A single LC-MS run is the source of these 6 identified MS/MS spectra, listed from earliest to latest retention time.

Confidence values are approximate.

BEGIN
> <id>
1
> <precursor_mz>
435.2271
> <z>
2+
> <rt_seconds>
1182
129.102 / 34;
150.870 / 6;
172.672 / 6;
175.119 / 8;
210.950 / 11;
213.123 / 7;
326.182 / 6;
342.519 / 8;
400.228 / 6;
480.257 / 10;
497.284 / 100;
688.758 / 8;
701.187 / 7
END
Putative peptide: KEDPGPAR
Assignment confidence: strong
Modifications: none | Matched intensity: 60% | Specificity: one end was not made by the enzyme | Order taken from the database: K1-D3, G5-A7
Fragment annotation: 175.119 (y1); 326.182 (y3-NH3); 400.228 (y4); 480.257 (y5-NH3); 497.284 (y5)

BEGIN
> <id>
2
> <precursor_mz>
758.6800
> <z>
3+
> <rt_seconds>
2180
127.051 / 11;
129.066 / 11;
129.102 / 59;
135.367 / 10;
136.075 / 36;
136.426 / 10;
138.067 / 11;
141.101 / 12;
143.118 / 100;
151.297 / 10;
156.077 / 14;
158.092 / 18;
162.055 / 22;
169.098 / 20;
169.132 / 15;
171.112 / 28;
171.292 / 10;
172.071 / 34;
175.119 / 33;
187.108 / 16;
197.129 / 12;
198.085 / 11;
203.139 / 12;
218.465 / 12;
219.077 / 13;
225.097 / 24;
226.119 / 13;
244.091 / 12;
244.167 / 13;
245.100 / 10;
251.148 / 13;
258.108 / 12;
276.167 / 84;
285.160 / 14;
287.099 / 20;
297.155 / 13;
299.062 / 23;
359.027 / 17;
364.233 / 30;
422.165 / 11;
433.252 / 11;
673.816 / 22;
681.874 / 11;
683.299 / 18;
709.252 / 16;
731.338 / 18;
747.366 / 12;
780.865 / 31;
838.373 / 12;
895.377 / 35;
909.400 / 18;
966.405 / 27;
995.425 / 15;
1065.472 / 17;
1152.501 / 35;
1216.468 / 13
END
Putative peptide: GLNGDAADVDIDENRENAETR
Assignment confidence: strong
Modifications: none | Matched intensity: 38% | Specificity: one end was not made by the enzyme | Order taken from the database: G1-L2, G4-D5, I11-E19
Fragment annotation: 143.118 (a2); 158.092 (y1-NH3); 171.112 (b2); 175.119 (y1); 244.091 (internal GDA); 258.108 (internal DAA); 276.167 (y2); 285.160 (b3); 287.099 (internal NGD); 673.816 (y11++); 731.338 (y12++); 780.865 (y13++); 838.373 (y14++); 909.400 (y16++); 995.425 (y18++)

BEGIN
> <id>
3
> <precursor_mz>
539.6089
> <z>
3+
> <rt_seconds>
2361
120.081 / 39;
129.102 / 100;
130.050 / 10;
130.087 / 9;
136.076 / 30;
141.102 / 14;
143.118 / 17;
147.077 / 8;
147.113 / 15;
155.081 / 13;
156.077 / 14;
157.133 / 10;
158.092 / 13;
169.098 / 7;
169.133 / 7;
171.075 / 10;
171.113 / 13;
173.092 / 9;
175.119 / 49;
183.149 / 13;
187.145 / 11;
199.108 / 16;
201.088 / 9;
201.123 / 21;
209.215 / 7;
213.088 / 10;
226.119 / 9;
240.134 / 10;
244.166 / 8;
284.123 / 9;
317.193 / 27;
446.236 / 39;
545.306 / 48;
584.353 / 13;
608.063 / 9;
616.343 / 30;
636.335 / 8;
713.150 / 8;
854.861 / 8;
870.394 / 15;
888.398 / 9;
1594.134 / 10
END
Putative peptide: EATEKDVDIAVEAAR
Assignment confidence: very strong
Modifications: none | Matched intensity: 35% | Specificity: one end was not made by the enzyme | Order taken from the database: E1-A2, T3-D8
Fragment annotation: 158.092 (y1-NH3); 173.092 (a2); 175.119 (y1); 201.088 (b2); 284.123 (b3-H2O); 317.193 (y3); 446.236 (y4); 545.306 (y5); 616.343 (y6); 870.394 (b8-H2O); 888.398 (b8)

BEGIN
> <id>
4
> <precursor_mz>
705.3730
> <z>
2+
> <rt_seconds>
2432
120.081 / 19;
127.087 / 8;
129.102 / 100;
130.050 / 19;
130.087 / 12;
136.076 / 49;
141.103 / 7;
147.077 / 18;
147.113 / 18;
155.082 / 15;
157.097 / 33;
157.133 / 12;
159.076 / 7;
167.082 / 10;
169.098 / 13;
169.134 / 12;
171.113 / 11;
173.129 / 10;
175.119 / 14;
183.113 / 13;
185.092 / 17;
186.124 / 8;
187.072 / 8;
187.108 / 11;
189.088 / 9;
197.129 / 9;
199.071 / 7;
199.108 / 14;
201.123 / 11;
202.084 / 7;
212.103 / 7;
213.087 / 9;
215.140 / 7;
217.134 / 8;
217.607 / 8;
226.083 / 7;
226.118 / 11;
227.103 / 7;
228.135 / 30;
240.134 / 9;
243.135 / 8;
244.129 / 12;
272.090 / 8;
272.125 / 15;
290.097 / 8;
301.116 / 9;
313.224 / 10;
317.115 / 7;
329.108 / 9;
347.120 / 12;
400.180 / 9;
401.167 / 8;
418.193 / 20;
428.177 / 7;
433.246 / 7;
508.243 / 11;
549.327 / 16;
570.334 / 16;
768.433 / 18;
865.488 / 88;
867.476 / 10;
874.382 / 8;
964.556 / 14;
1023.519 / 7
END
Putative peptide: SSDGVVPPTPAINR
Assignment confidence: very strong
Modifications: none | Matched intensity: 25% | Specificity: one end was not made by the enzyme | Order taken from the database: S1-D3, P8-T9, P10-N13
Fragment annotation: 147.077 (a2); 175.119 (y1); 272.090 (b3-H2O); 272.125 (internal DGV); 290.097 (b3); 329.108 (b4-H2O); 347.120 (b4); 428.177 (b5-H2O); 433.246 (y8++); 570.334 (y5); 768.433 (y7); 865.488 (y8); 964.556 (y9)

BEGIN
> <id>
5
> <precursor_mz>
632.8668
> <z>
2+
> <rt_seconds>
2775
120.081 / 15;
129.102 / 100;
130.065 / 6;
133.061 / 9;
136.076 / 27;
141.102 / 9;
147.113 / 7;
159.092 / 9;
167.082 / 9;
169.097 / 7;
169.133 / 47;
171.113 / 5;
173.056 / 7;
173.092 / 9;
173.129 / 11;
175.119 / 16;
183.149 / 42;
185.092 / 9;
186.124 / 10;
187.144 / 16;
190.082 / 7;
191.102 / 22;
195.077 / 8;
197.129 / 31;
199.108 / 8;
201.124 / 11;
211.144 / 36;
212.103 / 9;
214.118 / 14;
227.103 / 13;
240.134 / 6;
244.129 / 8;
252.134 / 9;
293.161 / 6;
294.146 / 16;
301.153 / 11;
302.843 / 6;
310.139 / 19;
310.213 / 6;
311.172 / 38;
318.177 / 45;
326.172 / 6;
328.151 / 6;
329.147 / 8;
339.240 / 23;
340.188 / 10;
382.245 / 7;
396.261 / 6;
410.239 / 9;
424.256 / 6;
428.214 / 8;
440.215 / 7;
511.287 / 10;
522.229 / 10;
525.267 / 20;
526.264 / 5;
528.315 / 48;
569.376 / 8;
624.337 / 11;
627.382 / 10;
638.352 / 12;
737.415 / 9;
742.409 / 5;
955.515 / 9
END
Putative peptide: IPVNVDVPIKGN
Assignment confidence: very strong
Modifications: none | Matched intensity: 41% | Specificity: one end was not made by the enzyme | Order taken from the database: I1-P2, P8-I9
Fragment annotation: 133.061 (y1); 173.056 (y2-NH3); 183.149 (a2); 190.082 (y2); 211.144 (b2); 301.153 (y3-NH3); 310.213 (b3); 311.172 (internal PVN); 318.177 (y3); 329.147 (internal NVD); 339.240 (internal PIK); 396.261 (a4); 410.239 (internal PVNV); 424.256 (b4); 428.214 (internal VNVD); 511.287 (y5-NH3); 525.267 (internal PVNVD); 528.315 (y5); 624.337 (internal PVNVDV); 627.382 (y6); 638.352 (b6); 737.415 (b7); 742.409 (y7); 955.515 (y9)

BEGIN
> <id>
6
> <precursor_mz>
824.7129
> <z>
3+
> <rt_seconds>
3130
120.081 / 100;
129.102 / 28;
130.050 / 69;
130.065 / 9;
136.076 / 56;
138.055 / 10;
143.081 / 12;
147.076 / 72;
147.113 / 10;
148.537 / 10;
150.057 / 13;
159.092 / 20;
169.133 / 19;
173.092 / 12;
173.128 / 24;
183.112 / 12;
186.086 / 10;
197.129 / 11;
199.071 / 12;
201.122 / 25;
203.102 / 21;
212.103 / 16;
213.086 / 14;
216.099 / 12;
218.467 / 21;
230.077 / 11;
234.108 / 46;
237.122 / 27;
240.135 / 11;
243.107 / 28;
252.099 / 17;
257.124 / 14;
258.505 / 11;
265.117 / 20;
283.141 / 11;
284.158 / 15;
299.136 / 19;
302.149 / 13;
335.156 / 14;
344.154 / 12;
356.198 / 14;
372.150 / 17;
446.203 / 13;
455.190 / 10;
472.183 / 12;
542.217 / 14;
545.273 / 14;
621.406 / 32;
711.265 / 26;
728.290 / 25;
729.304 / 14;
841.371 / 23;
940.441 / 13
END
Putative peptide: AANDGGNQIVSGFATVTYEGGQTSQ
Assignment confidence: strong
Modifications: none | Matched intensity: 61% | Specificity: one end was not made by the enzyme | Order taken from the database: G5-Q8, S11-Q22
Fragment annotation: 120.081 (imm. F); 130.050 (y1-NH3); 136.076 (imm. Y); 143.081 (b2); 147.076 (y1); 173.092 (internal AT); 173.128 (internal TV-CO); 183.112 (internal TV-H2O); 186.086 (internal AN); 201.122 (internal TV); 216.099 (y2-H2O); 230.077 (internal ND); 234.108 (y2); 237.122 (internal TY-CO); 243.107 (internal NQ); 257.124 (b3); 265.117 (internal TY); 335.156 (y3); 344.154 (a4); 372.150 (b4); 711.265 (b8-NH3); 728.290 (b8); 841.371 (b9); 940.441 (b10)

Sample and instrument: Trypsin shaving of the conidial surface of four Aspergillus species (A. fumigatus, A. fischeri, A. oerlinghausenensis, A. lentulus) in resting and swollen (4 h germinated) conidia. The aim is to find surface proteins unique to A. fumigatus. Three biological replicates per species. Recorded for this sample: material: conidial surface peptides (trypsin shaving); medium: potato dextrose agar. Digestion of the proteins employed trypsin. MS instrument: Q Exactive HF.